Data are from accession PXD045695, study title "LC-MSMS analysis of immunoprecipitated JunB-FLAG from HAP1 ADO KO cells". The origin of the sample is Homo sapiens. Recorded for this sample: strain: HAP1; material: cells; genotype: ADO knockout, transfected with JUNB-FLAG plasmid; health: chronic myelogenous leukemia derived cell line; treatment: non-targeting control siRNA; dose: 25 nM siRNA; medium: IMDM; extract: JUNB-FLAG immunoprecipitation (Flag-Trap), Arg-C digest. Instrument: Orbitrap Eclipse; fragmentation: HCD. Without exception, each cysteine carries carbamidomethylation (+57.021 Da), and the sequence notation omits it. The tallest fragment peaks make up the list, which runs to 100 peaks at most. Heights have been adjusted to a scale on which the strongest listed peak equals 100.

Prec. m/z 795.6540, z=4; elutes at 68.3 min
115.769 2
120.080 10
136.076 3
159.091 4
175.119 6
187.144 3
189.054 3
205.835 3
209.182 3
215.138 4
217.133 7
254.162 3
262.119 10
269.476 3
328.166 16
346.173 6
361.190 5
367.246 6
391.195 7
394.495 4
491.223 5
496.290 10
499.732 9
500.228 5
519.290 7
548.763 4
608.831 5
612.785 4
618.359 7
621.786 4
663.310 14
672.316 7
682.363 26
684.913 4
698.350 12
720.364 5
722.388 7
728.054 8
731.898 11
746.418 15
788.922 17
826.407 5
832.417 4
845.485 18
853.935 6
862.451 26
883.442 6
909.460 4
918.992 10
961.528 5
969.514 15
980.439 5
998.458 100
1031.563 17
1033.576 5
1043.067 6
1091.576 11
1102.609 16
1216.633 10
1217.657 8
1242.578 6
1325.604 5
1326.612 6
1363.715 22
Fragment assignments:
  120.080 Imm-F
  159.091 Imm-W
  175.119 y1
  187.144 internal TL-CO
  215.138 internal TL
  254.162 b2
  262.119 internal FN
  361.190 internal FNV
  367.246 b3
  391.195 y3
  491.223 b9-NH3^2
  496.290 b4
  499.732 b9^2
  519.290 y4
  608.831 y10^2
  612.785 b11-H2O^2
  618.359 y5
  621.786 b11^2
  663.310 b12-H2O^2
  672.316 b12^2
  682.363 y11^2
  698.350 b6
  728.054 y18^3
  731.898 y12^2
  746.418 y6
  788.922 y13^2
  826.407 b7
  845.485 y7
  853.935 y14-NH3^2
  862.451 y14^2
  918.992 y15^2
  969.514 y16^2
  980.439 b9-H2O
  998.458 b9
  1031.563 y8
  1091.576 y18^2
  1102.609 y9
  1216.633 y10
  1242.578 b11
  1325.604 b12-H2O
  1326.612 b12-NH3
  1363.715 y11
Possible identities:
* RPLESDQGDPFTLFNVFNAWVQVKSER [0.99]
Modifications: none; Chemical formula: C144H215N39O43; Explained intensity: 81%; Bond coverage: 21 of 26; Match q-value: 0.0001; Source protein: Probable ATP-dependent RNA helicase DHX34 (DHX34, Q14147); Protein's organism: Homo sapiens; Residues whose order the peaks leave open: R1-P2, S5-D6, G8-D9, P10-F11, S25-E26